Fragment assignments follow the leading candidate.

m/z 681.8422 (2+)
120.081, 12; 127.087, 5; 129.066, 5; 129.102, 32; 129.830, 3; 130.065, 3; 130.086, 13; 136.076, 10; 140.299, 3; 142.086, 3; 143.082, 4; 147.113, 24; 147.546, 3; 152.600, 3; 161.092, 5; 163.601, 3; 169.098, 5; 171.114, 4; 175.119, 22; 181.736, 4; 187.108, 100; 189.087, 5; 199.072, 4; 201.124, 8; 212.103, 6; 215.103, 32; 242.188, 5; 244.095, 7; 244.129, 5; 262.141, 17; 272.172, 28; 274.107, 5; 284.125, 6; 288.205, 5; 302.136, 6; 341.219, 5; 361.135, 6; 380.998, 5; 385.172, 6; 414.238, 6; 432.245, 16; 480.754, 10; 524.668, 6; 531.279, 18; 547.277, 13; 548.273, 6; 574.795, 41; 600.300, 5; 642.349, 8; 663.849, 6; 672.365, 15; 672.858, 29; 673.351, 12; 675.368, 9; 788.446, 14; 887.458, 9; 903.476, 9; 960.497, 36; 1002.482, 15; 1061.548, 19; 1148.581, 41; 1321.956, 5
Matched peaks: y1 at 147.113, y2 at 262.141, y4 at 432.245, y5 at 547.277, y6 at 675.368, y7 at 788.446, y8 at 903.476, y9 at 960.497, y9²⁺ at 480.754, y10 at 1061.548, y10²⁺ at 531.279, y11 at 1148.581, y11²⁺ at 574.795, b2 at 215.103, b3 at 302.136, b10 at 1002.482, y1-H2O at 129.102, y1-NH3 at 130.086, y2-H2O at 244.129, y4-H2O at 414.238, b3-H2O at 284.125, b4-H2O at 385.172, a2 at 187.108, ST-CO internal at 161.092, AV internal at 171.114, ST internal at 189.087, LK internal at 242.188, STGD internal at 361.135
Peptide call: DVSTGDLKDAVN(+0.98)K - very high
PTMs: deamidation on N12 | Formula: C56H95N15O24 | Theoretical neutral mass: 1361.6674 Da | Precursor mass error: +1.8 ppm | Matched intensity: 66% | Residues whose order the peaks leave open: D1-V2

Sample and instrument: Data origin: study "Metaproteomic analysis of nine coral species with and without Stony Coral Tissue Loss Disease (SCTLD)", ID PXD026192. Sample conditions: organism: Pseudodiploria clivosa; material: coral nubbin (tissue with skeleton). Proteins were digested with trypsin. For these measurements the instrument was Orbitrap Fusion Lumos.